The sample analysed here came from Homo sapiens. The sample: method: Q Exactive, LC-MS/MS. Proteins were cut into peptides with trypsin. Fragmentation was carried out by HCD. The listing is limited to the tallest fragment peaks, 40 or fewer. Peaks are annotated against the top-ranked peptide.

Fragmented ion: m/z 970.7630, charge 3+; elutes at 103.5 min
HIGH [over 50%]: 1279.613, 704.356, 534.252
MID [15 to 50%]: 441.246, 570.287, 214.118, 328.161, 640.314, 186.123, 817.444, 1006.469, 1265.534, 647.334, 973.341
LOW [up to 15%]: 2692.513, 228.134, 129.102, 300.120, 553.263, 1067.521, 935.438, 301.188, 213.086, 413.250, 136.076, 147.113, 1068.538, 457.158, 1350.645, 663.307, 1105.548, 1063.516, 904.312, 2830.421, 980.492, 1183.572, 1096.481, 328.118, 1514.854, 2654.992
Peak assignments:
ion	m/z
y1+ +K	147.113
y5+	534.252
y6+ +I	647.334
y7+ +G	704.356
y8+ +I	817.444
y12+	1279.613
y12++	640.314
y13+ +A	1350.645
b2+ +NV	214.118
b3+ +N	328.161
b4+ +I	441.246
b5+ +E	570.287
y1-H2O+	129.102
b5-NH3+	553.263
a2+	186.123
a4+	413.250
int. PD	213.086
int. NI	228.134
int. PDS	300.120
int. EPDD	457.158
imm Y	136.076
Candidates:
#1 NVNIEPDDESSSGESAPDSYIGIGNSEK (0.90)
Modifications: none | Elemental formula: C119H184N32O53 | Precursor mass error: -0.5 ppm | Measured neutral mass: 2909.267 Da